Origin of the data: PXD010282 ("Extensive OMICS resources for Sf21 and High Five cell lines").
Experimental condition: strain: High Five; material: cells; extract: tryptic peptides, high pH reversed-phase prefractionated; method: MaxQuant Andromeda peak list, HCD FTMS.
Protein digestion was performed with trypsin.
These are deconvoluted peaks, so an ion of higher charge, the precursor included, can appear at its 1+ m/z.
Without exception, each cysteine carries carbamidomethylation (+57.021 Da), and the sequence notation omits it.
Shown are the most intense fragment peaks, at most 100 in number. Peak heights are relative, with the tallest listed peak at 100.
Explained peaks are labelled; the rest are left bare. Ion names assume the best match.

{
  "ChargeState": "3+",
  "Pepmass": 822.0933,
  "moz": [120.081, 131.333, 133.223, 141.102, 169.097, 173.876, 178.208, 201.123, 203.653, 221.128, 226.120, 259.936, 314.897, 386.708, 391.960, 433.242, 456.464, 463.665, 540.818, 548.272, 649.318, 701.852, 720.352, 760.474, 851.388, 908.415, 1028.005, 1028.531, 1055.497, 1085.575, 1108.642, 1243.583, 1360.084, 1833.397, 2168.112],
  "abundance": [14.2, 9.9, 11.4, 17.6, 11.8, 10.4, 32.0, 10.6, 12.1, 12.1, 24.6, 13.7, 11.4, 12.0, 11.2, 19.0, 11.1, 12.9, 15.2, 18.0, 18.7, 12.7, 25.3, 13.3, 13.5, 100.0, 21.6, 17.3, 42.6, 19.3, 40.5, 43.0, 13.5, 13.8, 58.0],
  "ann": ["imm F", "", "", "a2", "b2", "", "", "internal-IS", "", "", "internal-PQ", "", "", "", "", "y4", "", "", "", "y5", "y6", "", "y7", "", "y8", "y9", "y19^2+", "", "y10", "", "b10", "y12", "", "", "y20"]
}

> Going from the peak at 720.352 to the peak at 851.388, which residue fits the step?
The residue mass of methionine (M) is 131.040, which matches the gap of 131.036.

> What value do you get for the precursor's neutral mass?
2463.258 Da, obtained as 3 × (m/z − 1.00728).

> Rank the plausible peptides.
APQLALRPNFISTFGMATDQASK
Confidence: 0.99

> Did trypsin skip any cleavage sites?
None.

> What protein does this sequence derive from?
Ragulator complex protein LAMTOR3 homolog (LOC118271993, A0A2H1WSZ5, Spodoptera frugiperda), residues 40 to 62; number of other genes with the same peptide: 1.

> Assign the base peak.
The signal at m/z 908.415 corresponds to y9, namely the last 9 residues (GMATDQASK), charge 1+.

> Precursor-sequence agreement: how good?
We calculate m/z 822.0933, so the error is 0.0 ppm.